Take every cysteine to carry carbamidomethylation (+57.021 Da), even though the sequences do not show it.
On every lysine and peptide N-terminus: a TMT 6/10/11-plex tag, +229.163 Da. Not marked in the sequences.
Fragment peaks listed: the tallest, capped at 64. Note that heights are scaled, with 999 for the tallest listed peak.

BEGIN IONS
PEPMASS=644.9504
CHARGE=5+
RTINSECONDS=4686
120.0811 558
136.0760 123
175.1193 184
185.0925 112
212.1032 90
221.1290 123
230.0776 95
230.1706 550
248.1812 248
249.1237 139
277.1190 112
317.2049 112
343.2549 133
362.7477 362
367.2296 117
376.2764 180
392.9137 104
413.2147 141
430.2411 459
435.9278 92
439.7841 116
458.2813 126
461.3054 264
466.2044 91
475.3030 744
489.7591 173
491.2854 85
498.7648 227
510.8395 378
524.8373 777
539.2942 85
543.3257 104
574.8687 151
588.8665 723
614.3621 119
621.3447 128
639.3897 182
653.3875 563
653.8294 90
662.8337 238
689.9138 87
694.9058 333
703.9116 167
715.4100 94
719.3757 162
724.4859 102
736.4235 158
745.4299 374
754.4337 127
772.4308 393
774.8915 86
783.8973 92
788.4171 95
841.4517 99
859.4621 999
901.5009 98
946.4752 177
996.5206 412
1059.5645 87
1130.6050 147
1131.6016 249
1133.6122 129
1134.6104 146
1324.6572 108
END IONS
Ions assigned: 175.12: y1 +R | 430.24: y4 +PAS | 543.33: y5 +L | 614.36: y6 +A | 715.41: y7 +T | 772.43: y8 +G | 859.46: y9 +S | 996.52: y10 +H | 498.76: y10 2+ | 1324.66: y14 | 662.83: y14 2+ | 719.38: y15 2+ +L | 783.90: y16 2+ +E | 367.23: b1 +H | 724.49: b2 +K | 362.75: b2 2+ | 439.78: b4 2+ +PG | 475.30: b5 2+ +A | 317.20: b5 3+ | 524.84: b6 2+ +V | 588.87: b7 2+ +Q | 392.91: b7 3+ | 653.39: b8 2+ +E | 435.93: b8 3+ | 703.91: b9 2+ +T | 754.43: b10 2+ +T | 413.21: y4-NH3 | 841.45: y9-H2O | 489.76: y10-H2O 2+ | 539.29: y11-H2O 2+ | 653.83: y14-H2O 2+ | 774.89: y16-H2O 2+ | 694.91: b9-H2O 2+ | 745.43: b10-H2O 2+ | 221.13: TF-CO internal | 230.08: GGD internal | 249.12: TF internal | 277.12: FE internal | 120.08: F immonium | 230.17: cleaved tag
Proposed peptide: HKPGAVQETTFELGGDVHSGTALPASR (99%)
Calculated mass: 3219.7042 Da
Mass error: +3.5 ppm
Share of listed intensity explained: 74%
Bond coverage: 20 of 26
Organism: Mus musculus
Observed mass: 3219.716 Da
Stretches of unproven order: P3-G4, G14-V17, P24-S26

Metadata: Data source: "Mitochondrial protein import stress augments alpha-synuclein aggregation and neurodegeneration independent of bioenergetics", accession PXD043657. This sample is of Mus musculus origin. Sample details: material: spinal cord, Triton X-100 insoluble fraction; extract: 0.5% Triton X-100 insoluble fraction. The digest was prepared with trypsin. Measured on Orbitrap Fusion Lumos.